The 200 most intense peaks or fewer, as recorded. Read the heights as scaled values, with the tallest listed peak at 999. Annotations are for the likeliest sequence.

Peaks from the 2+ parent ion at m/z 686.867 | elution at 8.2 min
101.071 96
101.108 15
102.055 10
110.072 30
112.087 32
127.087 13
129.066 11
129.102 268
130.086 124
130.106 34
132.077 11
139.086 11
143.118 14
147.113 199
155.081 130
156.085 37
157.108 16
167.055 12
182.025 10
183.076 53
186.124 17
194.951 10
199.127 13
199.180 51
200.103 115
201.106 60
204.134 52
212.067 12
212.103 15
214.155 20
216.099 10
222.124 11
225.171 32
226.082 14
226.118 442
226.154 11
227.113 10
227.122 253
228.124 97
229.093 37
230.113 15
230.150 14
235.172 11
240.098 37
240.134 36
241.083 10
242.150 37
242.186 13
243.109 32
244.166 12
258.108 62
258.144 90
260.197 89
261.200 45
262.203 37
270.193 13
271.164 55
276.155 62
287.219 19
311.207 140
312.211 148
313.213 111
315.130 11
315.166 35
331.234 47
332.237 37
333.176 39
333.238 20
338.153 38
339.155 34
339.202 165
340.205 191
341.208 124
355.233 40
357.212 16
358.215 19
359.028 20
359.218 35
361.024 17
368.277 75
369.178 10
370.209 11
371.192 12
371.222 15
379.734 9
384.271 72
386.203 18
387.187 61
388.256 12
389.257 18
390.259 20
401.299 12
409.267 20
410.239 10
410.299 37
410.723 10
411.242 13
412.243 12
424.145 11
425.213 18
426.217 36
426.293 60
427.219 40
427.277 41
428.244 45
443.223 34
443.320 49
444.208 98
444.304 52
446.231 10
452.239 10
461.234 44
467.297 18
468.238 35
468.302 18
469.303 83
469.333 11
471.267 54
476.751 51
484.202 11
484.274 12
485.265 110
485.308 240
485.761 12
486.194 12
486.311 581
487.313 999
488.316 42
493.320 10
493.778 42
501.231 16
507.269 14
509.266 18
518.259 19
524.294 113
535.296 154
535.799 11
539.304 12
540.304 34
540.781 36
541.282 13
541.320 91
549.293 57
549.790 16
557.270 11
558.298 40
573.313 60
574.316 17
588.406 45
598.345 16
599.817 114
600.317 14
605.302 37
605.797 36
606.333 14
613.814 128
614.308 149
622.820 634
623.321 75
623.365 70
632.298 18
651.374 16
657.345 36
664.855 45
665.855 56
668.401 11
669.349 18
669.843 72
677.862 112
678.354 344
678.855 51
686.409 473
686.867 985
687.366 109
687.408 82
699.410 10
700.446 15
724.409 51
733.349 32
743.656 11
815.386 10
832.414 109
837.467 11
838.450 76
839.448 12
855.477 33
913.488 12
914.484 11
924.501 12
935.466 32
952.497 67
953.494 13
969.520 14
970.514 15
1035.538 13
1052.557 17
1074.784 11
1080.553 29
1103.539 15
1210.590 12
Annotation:
y1+	147.113
y2+	276.155
y4+	518.259
y5+	632.298
y6+	733.349
y7+	832.414
y9+	1103.539
b2+	270.193
b3+	426.293
b4+	541.320
b6++	371.222
b7+	855.477
b7++	428.244
b8+	969.520
b8++	485.265
b9++	549.293
b10++	613.814
y1-H2O+	129.102
y1-NH3+	130.086
y2-H2O+	258.144
y3-H2O+	386.203
y3-NH3+	387.187
y4-NH3+	501.231
y7-NH3+	815.386
y10-H2O++	599.817
b3-NH3+	409.267
b4-NH3+	524.294
b5-NH3+	623.365
b6-NH3+	724.409
b7-H2O+	837.467
b7-NH3+	838.450
b8-NH3+	952.497
b8-NH3++	476.751
b9-NH3+	1080.553
b9-NH3++	540.781
b10-NH3++	605.302
prec-H2O++	677.862
prec-NH3++	678.354
prec++	686.867
VTN internal	315.166
NNQE internal	486.194
immonium Q	101.071
immonium K	101.108
immonium E	102.055
immonium R-NH3	112.087
y1-H2O+ isotope	130.106
b9-NH3++ isotope	541.282
b9++ isotope	549.790
y10-H2O++ isotope	600.317
prec-NH3++ isotope	678.855
prec++ isotope	687.366
b7-NH3+ isotope	839.448
b8-NH3+ isotope	953.494
Shortlist: {"RIRDVTNNQEK": "99%"}
Chemical formula: C55H97N21O20
Share of listed intensity explained: 33%
Bonds covered: 9 of 10
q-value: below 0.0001
From protein: Exosome complex exonuclease RRP44 (Dis3, Q9CSH3)
Residues: 108-118
Taxon: Mus musculus
Observed mass: 1371.719 Da

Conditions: This one is from Mus musculus. Conditions of this sample: fraction: SAX fraction pH 11. Proteins were subjected to digestion with trypsin. How were the ions fragmented? By HCD.